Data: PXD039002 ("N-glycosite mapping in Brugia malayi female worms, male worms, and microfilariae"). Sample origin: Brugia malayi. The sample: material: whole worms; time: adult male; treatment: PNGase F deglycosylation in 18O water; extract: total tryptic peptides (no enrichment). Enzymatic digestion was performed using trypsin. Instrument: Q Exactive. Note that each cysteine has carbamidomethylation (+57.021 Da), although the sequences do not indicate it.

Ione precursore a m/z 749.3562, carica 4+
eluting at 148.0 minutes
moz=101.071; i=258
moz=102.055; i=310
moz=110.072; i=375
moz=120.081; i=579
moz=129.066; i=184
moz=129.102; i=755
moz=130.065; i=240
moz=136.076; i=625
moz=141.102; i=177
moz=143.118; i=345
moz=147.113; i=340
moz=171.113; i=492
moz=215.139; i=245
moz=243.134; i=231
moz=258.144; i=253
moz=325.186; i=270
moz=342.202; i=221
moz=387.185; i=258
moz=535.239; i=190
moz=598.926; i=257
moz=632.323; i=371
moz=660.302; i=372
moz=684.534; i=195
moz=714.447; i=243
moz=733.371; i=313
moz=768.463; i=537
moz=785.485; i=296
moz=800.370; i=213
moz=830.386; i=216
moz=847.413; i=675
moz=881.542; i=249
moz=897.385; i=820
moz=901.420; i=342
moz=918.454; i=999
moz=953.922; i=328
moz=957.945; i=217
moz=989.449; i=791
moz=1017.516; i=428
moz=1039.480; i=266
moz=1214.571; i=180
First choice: KMM(ox)QTENDLDKAQEDLAVANTNLEEK
P(correct): 0.45
Next best: KM(ox)MQTENDLDKAQEDLAVANTNLEEK (confidence 0.45)
Matched peaks, assuming the first: 101.071 is immonium Q; 102.055 is immonium E; 129.102 is y1-H2O; 143.118 is internal-AV-CO; 147.113 is y1; 171.113 is internal-AV; 215.139 is internal-LE-CO; 243.134 is internal-LE; 258.144 is y2-H2O; 387.185 is y3-H2O; 535.239 is b4; 632.323 is y5; 733.371 is y6; 830.386 is y7-NH3; 847.413 is y7; 897.385 is b15(2+); 901.420 is y8-NH3; 918.454 is y8; 953.922 is b16(2+); 989.449 is b17(2+); 1017.516 is y9